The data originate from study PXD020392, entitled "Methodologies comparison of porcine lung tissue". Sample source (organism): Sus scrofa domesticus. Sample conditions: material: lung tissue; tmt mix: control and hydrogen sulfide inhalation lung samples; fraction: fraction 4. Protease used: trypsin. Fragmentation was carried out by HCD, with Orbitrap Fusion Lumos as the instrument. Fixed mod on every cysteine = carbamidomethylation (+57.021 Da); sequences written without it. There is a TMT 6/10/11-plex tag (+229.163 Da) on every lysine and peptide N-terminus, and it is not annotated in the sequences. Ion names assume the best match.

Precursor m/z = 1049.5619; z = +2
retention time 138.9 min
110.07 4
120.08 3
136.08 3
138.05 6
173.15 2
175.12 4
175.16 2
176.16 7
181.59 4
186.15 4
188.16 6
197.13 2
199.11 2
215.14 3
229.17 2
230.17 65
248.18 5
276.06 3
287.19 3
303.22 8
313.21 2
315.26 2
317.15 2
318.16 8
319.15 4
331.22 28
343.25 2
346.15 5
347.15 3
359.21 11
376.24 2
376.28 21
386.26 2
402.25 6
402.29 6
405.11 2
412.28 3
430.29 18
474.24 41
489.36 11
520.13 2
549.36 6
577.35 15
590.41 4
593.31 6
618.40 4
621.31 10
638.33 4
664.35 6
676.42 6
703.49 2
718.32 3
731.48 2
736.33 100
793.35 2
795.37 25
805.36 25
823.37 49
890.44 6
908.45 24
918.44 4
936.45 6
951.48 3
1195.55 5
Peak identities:
y1: 376.28
y2: 489.36
y3: 618.40
y4: 731.48
b1: 331.22
b2: 430.29
b3: 577.35
b4: 676.42
b6: 951.48
b8: 1195.55
b2-H2O: 412.28
a1: 303.22
a2: 402.29
a3: 549.36
CDE internal: 405.11
CDED internal: 520.13
imm F: 120.08
intact tag: 230.17
Plausible peptides:
* TVFVCDEDATLELK: high
Modified residues: only the fixed ones | Elemental formula: C87[13C]8H154N18[15N]2O30S | Mass error: +1.1 ppm | Explained intensity: 33% | Cleavages seen: 10 of 13 | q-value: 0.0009